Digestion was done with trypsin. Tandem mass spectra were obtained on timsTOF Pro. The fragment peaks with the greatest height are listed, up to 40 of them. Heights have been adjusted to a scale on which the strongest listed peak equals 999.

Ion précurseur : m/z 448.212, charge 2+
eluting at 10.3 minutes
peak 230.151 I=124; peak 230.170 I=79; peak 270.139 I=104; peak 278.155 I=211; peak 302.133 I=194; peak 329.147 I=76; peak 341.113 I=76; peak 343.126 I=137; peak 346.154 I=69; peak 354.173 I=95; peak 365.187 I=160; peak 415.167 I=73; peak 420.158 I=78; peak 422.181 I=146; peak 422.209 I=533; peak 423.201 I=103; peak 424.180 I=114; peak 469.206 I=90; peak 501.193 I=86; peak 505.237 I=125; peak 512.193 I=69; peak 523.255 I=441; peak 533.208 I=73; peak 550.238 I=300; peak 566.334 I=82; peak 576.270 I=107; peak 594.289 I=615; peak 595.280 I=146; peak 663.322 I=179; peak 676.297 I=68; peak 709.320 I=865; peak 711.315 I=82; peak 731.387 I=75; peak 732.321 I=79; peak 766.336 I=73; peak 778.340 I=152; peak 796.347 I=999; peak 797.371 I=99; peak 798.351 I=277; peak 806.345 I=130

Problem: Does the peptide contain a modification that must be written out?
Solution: No.

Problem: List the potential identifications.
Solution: VSDATGSMK
Certainty: confident, 99%
Not ruled out: none found

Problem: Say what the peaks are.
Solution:
y2 278.155
y3 365.187
y4 422.209
y5 523.255
y6 594.289
y7 709.320
y8 796.347
b3 302.133
y5-H2O 505.237
y6-H2O 576.270
y7-H2O++ 346.154
y8-H2O 778.340

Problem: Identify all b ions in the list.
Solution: b3.

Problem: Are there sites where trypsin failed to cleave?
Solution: No.

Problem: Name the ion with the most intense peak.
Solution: You are looking at y8 at m/z 796.347, which corresponds to the last 8 residues (SDATGSMK), charge 1+.